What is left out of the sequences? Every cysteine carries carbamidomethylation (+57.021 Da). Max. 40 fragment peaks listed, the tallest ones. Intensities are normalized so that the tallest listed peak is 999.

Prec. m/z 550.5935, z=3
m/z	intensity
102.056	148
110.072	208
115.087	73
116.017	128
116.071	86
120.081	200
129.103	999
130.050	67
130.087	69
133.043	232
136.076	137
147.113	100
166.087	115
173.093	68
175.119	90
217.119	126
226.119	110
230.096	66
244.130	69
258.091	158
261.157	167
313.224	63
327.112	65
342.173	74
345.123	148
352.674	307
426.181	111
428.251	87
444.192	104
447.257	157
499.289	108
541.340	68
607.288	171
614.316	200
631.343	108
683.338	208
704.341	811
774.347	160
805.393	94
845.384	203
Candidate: KALDADCATPCSVNK (confidence 99%)
Modifications: only the fixed ones
Bonds covered: 11 of 14
Stretches of unproven order: K1-L3, S12-V13
Fragment assignments:
129.103,y1-H2O
130.087,y1-NH3
133.043,imm. C(cam)
147.113,y1
173.093,int(AT)
230.096,int(PC-CO)
244.130,y2-NH3
258.091,int(PC)
261.157,y2
313.224,b3
327.112,int(PCS-H2O)
345.123,int(PCS)
352.674,y6^2
428.251,b4
444.192,int(PCSV)
447.257,y4
499.289,b5
607.288,y5
614.316,b6
704.341,y6
774.347,b7
805.393,y7
845.384,b8

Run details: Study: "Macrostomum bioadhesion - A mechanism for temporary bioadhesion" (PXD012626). Organism of origin: Macrostomum lignano. Conditions of this sample: strain: DV1; material: tail tissue; extract: deglycosylated. Enzyme used for proteolysis: Lys-N. Measured on Q Exactive (HCD).